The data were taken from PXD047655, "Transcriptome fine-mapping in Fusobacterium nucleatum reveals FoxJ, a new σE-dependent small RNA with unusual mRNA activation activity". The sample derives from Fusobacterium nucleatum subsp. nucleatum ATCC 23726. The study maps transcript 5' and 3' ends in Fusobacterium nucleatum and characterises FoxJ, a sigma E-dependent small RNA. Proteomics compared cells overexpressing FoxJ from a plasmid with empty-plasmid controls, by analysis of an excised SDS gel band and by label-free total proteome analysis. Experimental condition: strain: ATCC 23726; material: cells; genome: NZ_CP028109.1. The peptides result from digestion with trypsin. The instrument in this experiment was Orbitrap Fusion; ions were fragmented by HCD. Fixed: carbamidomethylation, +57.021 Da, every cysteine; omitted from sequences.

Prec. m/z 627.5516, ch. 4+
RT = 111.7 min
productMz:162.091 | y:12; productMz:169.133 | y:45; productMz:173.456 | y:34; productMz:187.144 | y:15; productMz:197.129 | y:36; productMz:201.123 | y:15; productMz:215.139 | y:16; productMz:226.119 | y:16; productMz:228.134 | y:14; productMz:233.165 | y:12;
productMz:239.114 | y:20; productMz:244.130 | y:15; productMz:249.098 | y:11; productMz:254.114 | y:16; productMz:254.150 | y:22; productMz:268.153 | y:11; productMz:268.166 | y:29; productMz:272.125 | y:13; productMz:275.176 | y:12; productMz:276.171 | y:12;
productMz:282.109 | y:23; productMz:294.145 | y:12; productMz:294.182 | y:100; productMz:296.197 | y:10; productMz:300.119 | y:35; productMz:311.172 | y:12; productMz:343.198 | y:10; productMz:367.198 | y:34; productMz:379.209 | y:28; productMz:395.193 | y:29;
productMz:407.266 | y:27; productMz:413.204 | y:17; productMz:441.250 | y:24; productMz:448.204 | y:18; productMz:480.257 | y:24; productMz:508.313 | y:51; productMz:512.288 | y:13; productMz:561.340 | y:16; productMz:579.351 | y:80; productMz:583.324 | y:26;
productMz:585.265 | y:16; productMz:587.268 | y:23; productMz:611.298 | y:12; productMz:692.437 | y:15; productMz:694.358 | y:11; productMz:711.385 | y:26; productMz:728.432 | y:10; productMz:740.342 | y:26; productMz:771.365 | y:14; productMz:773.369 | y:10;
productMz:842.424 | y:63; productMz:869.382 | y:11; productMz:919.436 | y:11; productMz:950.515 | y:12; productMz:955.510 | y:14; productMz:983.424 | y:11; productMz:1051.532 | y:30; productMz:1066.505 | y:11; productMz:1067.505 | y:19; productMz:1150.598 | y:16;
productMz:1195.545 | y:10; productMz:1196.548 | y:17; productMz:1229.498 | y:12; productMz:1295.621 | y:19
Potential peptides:
1. IQHTMEENMDKVDEDIATLFK (99%)
Modifications: none
Chemical formula: C107H171N27O38S2
Calculated mass: 2506.1720 Da
Bonds covered: 14 of 20
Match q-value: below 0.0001
Source protein: Pyruvate synthase (nifJ, D5RD18)
Residues: 900-920
Precursor neutral mass: 2506.177 Da
Order not shown by the fragments: I1-H3, M9-D10, D13-D15, F20-K21
Annotated peaks: y2-H2O 276.171, y2 294.182, internal-DKV 343.198, b3 379.209, y3 407.266, b4 480.257, y4 508.313, y5-H2O 561.340, y5 579.351, b5 611.298, y6 692.437, b6 740.342, b7 869.382, b8 983.424, y9 1051.532, y10 1150.598, b10 1229.498